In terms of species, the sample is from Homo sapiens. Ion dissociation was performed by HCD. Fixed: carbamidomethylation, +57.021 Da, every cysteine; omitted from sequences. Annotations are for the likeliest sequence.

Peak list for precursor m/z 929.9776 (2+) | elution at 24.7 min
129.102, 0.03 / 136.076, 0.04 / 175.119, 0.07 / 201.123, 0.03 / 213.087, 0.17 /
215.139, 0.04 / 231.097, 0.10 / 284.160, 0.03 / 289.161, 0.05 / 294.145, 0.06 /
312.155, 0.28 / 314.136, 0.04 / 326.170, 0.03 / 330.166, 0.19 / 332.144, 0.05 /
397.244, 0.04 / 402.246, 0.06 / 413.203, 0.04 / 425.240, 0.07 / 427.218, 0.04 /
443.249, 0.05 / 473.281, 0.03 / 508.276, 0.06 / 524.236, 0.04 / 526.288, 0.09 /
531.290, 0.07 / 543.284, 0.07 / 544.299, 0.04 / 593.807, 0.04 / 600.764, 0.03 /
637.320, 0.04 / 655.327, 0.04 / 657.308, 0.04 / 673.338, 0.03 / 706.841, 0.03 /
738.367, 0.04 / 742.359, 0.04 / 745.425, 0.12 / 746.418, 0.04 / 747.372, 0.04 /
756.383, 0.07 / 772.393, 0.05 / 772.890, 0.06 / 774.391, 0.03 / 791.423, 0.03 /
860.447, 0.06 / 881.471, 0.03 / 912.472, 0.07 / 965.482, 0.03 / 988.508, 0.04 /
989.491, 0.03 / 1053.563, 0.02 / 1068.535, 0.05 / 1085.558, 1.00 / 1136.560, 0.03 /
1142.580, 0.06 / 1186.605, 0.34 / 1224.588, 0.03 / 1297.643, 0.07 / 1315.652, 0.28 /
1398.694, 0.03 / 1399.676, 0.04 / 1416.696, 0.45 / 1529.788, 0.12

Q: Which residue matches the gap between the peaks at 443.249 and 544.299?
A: Measured gap 101.050 versus residue mass 101.048: a match to threonine (T).

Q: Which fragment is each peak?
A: 1085.558: y9 | 1416.696: y12 | 1186.605: y10 | 1315.652: y11 | 312.155: b3-18 | 330.166: b3 | 213.087: b2-18 | 1529.788: y13 | 745.425: y6 | 231.097: b2 | 526.288: b5-18 | 425.240: b4-18 | 175.119: y1 | 756.383: b7-18 | 1297.643: y11-18 | 543.284: y9^2 | 531.290: y4 | 860.447: y7 | 402.246: y3 | 443.249: b4 | 1068.535: y9-17 | 289.161: y2 | 332.144: TET internal | 215.139: LT internal | 988.508: y8 | 544.299: b5 | 655.327: b6-18 | 593.807: y10^2 | 1399.676: y12-17 | 314.136: TET-18 internal | 1398.694: y12-18 | 201.123: TV internal | 774.391: b7 | 673.338: b6

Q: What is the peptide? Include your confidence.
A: {"ETVLTETPQDTIELNR": 0.99}